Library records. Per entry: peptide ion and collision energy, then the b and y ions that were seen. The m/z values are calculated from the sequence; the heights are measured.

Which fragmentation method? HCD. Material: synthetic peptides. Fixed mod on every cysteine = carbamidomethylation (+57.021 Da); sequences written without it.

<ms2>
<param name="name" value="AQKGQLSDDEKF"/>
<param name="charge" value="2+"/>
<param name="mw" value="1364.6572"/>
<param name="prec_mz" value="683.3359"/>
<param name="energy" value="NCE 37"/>
<m_z>166.086 200.103 294.181 328.198 385.219 423.224 513.278 583.788 626.362 653.278 740.310 828.421 853.394 943.448 1038.474 1072.491 1166.569</m_z>
<rel>19 98 100 10 29 35 31 17 21 16 54 11 34 20 79 14 58</rel>
<ion>"y1" "b2" "y2" "b3" "b4" "y3" "b5" "y10²⁺" "b6" "y5" "y6" "b8" "y7" "b9" "y9" "b10" "y10"</ion>
</ms2>

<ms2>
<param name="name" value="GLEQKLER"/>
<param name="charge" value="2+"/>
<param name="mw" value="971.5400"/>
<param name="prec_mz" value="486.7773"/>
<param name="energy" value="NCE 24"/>
<m_z>171.113 175.119 300.155 304.162 337.203 401.725 417.246 428.214 458.267 545.341 556.309 669.393 673.399 798.436 802.442</m_z>
<rel>82 45 26 29 38 95 67 13 28 71 5 12 90 26 100</rel>
<ion>"b2" "y1" "b3" "y2" "y5²⁺" "y6²⁺" "y3" "b4" "y7²⁺" "y4" "b5" "b6" "y5" "b7" "y6"</ion>
</ms2>

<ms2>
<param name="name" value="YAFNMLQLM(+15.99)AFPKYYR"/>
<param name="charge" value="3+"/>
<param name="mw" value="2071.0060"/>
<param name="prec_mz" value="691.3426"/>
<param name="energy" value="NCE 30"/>
<m_z>175.119 235.108 338.182 363.700 382.176 437.235 472.753 496.219 501.246 546.271 602.813 629.341 666.842 723.384 726.393 740.344 788.904 845.926 873.462 919.460 944.499 954.979 1091.534 1204.618 1332.677</m_z>
<rel>12 100 12 7 9 8 2 7 19 16 38 3 36 79 84 2 53 49 26 49 42 16 27 28 12</rel>
<ion>"y1" "b2" "y2" "y5²⁺" "b3" "y6²⁺" "y7²⁺" "b4" "y3" "y8²⁺" "y9²⁺" "y4" "y10²⁺" "y11²⁺" "y5" "b6" "y12²⁺" "y13²⁺" "y6" "y14²⁺" "y7" "y15²⁺" "y8" "y9" "y10"</ion>
</ms2>

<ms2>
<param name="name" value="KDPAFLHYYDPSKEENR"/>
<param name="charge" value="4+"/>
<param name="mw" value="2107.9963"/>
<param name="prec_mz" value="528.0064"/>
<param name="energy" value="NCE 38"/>
<m_z>175.119 244.129 289.162 338.175 341.182 379.191 381.691 405.219 412.219 418.204 430.217 487.731 547.247 559.287 568.282 569.262 622.632 625.796 650.794 672.372 675.342 719.323 762.374 809.430 846.407 859.427 974.454 1137.517 1300.580</m_z>
<rel>37 25 32 12 8 5 15 6 7 27 100 8 70 7 11 6 7 14 11 10 32 16 50 7 10 45 6 6 7</rel>
<ion>"y1" "b2" "y2" "y5²⁺" "b3" "b9³⁺" "y6²⁺" "b7²⁺" "b4" "y3" "y7²⁺" "y8²⁺" "y4" "b5" "b9²⁺" "y9²⁺" "y15³⁺" "b10²⁺" "y10²⁺" "b6" "y5" "y11²⁺" "y6" "b7" "b14²⁺" "y7" "y8" "y9" "y10"</ion>
</ms2>

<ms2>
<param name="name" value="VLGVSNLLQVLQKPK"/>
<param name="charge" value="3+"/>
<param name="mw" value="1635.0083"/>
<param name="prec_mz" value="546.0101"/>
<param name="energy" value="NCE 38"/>
<m_z>147.113 213.160 244.166 270.181 372.261 500.319 613.403 634.390 840.530 953.614 1267.773</m_z>
<rel>30 62 100 19 30 39 65 42 81 83 20</rel>
<ion>"y1" "b2" "y2" "b3" "y3" "y4" "y5" "y11²⁺" "y7" "y8" "y11"</ion>
</ms2>

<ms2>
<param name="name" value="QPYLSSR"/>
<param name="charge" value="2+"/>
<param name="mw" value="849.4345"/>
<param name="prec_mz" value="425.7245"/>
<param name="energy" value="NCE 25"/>
<m_z>175.119 226.119 231.637 262.151 313.169 349.183 361.695 389.182 462.267 625.330 676.330 722.383</m_z>
<rel>7 1 1 17 16 100 6 1 36 56 1 2</rel>
<ion>"y1" "b2" "y4²⁺" "y2" "y5²⁺" "y3" "y6²⁺" "b3" "y4" "y5" "b6" "y6"</ion>
</ms2>

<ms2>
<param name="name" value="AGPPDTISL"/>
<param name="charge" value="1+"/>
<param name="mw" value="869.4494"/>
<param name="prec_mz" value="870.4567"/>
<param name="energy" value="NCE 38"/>
<m_z>129.066 132.102 219.134 226.119 323.171 438.198 539.246 645.345 652.330 742.398</m_z>
<rel>6 1 11 41 9 10 20 18 10 100</rel>
<ion>"b2" "y1" "y2" "b3" "b4" "b5" "b6" "y6" "b7" "y7"</ion>
</ms2>

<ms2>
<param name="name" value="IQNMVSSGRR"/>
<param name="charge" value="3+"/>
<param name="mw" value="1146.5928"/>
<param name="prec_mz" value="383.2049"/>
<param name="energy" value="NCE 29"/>
<m_z>175.119 242.150 281.656 331.191 396.711 453.732 475.274 517.762 562.306 661.374 792.414</m_z>
<rel>28 9 10 14 15 100 2 80 17 8 2</rel>
<ion>"y1" "b2" "y5²⁺" "y6²⁺" "y7²⁺" "y8²⁺" "y4" "y9²⁺" "y5" "y6" "y7"</ion>
</ms2>

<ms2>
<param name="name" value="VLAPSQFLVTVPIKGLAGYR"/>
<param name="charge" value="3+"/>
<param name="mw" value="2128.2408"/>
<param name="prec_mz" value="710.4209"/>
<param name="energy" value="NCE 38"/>
<m_z>175.119 213.160 284.197 338.182 381.250 382.724 395.204 439.266 466.241 487.793 537.327 579.325 587.851 596.340 636.346 693.927 743.409 764.441 767.461 831.490 875.007 877.525 923.533 959.051 974.578 1056.609 1073.647 1174.694 1273.763 1386.847 1533.915 1749.006</m_z>
<rel>7 100 12 2 1 11 5 1 7 30 4 4 3 1 31 6 3 19 5 2 3 6 3 1 87 1 13 37 24 12 5 1</rel>
<ion>"y1" "b2" "b3" "y2" "b4" "y7²⁺" "y3" "y8²⁺" "y4" "y9²⁺" "y10²⁺" "y5" "y11²⁺" "b6" "y6" "y13²⁺" "b7" "y7" "y14²⁺" "y15²⁺" "y16²⁺" "y8" "y17²⁺" "y18²⁺" "y9" "b10" "y10" "y11" "y12" "y13" "y14" "y16"</ion>
</ms2>

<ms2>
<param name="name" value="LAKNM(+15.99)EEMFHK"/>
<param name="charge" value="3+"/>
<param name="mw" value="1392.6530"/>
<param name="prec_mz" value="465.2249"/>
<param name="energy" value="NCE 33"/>
<m_z>147.113 185.128 281.644 284.172 352.176 416.697 427.266 431.240 541.226 555.752 562.281 574.302 605.273 640.792 691.323 703.344 820.366 967.401 1081.444</m_z>
<rel>39 22 6 59 2 2 2 28 20 3 43 3 45 100 27 3 18 11 32</rel>
<ion>"y1" "b2" "y4²⁺" "y2" "b6²⁺" "b7²⁺" "b4" "y3" "y8²⁺" "b9²⁺" "y4" "b5" "y9²⁺" "y10²⁺" "y5" "b6" "y6" "y7" "y8"</ion>
</ms2>